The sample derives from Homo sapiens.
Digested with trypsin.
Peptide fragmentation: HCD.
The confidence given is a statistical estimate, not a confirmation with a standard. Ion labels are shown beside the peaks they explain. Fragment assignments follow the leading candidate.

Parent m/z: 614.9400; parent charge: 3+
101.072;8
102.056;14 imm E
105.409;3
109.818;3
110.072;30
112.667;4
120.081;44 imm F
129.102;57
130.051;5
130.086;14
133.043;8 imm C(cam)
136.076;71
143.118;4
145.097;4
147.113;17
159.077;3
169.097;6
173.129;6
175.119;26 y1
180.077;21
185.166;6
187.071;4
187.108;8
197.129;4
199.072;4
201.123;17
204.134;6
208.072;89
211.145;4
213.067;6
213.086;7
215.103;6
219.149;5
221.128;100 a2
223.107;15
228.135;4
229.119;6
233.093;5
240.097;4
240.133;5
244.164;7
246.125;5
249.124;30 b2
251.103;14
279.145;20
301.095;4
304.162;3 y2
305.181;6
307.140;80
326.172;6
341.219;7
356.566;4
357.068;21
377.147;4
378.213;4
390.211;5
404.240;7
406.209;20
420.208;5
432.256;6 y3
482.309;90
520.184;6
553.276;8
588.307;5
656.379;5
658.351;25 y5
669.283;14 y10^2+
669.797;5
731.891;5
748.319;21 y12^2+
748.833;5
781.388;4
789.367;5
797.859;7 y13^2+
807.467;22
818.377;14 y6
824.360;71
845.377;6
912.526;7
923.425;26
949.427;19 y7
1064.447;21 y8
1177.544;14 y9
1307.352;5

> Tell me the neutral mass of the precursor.
From (m/z − 1.00728) × 3 we get 1841.798 Da.

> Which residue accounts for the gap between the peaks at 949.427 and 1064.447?
A difference of 115.020 is observed; it matches aspartate (D), residue mass 115.027.

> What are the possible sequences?
1. TFVGTC[Carbamidomethyl]LDMC[Carbamidomethyl]PEKER	strong, 90%

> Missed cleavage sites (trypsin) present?
Number missed: 1, directly after K13.

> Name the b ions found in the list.
b2.

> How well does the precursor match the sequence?
With a calculated m/z of 614.9443, the error comes to -7.0 ppm.